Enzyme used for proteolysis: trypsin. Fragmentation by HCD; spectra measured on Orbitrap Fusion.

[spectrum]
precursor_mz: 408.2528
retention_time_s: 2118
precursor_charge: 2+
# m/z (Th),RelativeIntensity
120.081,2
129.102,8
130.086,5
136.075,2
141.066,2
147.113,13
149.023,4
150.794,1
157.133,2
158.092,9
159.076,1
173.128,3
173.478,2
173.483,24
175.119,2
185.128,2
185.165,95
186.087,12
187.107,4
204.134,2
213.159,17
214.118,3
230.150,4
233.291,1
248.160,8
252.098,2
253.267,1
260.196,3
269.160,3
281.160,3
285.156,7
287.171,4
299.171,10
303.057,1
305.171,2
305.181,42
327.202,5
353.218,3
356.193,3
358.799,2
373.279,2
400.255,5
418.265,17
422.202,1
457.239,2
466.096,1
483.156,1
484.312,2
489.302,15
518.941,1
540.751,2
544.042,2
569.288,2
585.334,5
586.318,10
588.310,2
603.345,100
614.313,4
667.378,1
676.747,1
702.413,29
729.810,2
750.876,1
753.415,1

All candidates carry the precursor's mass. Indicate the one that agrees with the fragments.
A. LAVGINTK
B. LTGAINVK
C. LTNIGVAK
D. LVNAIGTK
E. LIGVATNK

Candidate D.

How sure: 99%
Peak labels: y1-H2O 129.10 | y1-NH3 130.09 | internal-GT-H2O 141.07 | y1 147.11 | internal-AI-CO 157.13 | internal-NA-CO 158.09 | internal-GT 159.08 | internal-AI 185.13 | a2 185.17 | internal-NA 186.09 | b2 213.16 | internal-VN 214.12 | y2-H2O 230.15 | y2 248.16 | internal-VNA 285.16 | y3-H2O 287.17 | internal-NAI 299.17 | y3 305.18 | b3 327.20 | internal-NAIG 356.19 | y4-H2O 400.26 | y4 418.27 | y5 489.30 | y6-H2O 585.33 | y6-NH3 586.32 | y6 603.35 | y7 702.41